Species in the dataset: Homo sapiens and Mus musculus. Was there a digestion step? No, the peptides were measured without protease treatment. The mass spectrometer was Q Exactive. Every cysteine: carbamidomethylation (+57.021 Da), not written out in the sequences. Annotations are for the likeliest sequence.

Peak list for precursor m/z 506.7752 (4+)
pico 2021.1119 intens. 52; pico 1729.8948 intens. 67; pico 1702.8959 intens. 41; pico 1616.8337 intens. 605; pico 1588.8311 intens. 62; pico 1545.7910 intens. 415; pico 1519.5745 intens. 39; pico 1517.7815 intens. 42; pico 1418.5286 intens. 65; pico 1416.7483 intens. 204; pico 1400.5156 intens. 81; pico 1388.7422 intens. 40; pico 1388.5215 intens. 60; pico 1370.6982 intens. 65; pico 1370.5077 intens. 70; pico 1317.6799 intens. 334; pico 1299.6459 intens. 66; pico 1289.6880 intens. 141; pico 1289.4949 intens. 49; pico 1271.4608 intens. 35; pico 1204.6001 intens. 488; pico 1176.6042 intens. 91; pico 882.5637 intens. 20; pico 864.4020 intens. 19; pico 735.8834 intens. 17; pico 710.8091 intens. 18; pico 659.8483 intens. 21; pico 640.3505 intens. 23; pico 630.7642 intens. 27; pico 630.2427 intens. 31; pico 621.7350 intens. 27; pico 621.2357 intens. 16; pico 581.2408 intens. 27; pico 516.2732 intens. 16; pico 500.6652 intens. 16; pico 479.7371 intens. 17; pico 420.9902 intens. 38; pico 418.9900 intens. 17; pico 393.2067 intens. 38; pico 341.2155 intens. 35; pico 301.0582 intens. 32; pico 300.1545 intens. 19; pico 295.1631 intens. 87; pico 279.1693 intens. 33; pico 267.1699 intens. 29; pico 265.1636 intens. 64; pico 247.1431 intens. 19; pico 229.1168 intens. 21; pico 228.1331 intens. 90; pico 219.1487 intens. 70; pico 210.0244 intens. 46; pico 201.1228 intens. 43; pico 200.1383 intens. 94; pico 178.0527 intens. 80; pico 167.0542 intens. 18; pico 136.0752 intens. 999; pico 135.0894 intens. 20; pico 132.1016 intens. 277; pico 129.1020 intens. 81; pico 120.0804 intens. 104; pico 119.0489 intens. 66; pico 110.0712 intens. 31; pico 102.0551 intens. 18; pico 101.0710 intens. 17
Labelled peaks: imm(Q) = 101.0710 | imm(E) = 102.0551 | imm(H) = 110.0712 | imm(F) = 120.0804 | y1+ = 132.1016 | imm(Y) = 136.0752 | int(VE-CO) = 201.1228 | a2+ = 219.1487 | int(VE) = 229.1168 | b2+ = 247.1431 | y2+ = 295.1631 | int(VEA) = 300.1545 | b5+ = 640.3505 | a10+ = 1176.6042 | b10+ = 1204.6001 | a11+ = 1289.6880 | b11+ = 1317.6799 | b12+ = 1416.7483 | b13+ = 1545.7910 | a14+ = 1588.8311 | b14+ = 1616.8337 | b15+ = 1729.8948
Match: FVKQHLCGPHLVEALYL
Chance of being right: 99%
Mods: only the fixed ones | Formula: C95H146N24O23S | Mass error: +0.2 ppm | Intensity explained: 70% | Taxon: Mus musculus